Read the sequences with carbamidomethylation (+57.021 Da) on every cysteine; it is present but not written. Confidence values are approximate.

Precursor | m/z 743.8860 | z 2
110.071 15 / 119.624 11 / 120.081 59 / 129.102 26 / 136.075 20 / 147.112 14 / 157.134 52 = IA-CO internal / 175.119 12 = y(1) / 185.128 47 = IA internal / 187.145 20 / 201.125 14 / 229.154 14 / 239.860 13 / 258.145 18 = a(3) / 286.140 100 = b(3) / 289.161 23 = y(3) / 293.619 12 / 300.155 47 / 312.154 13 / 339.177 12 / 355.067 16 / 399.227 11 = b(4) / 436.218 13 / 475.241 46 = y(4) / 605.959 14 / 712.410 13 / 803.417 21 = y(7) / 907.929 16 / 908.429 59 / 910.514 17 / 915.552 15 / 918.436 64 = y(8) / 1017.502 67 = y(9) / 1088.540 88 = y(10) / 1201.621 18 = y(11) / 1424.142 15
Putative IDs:
- DGIIAVDNTIWGGR (confident)
Modified residues: none; Elemental formula: C65H103N19O21; Calculated monoisotopic mass: 1485.7576 Da; Precursor mass error: -0.1 ppm; Explained intensity: 55%; Cleavages seen: 8 of 13; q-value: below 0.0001; Source protein: Caffeoyl-CoA O-methyltransferase (TRIADDRAFT_33799, B3SD94); Measured neutral mass: 1485.757 Da; Order not shown by the fragments: D1-I3, N8-I10

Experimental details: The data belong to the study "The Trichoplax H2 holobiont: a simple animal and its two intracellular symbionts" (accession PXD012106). Species sampled: Trichoplax sp. H2. Sample conditions: material: whole animals. The proteins were cleaved with trypsin. Spectra were recorded on Q Exactive using HCD fragmentation.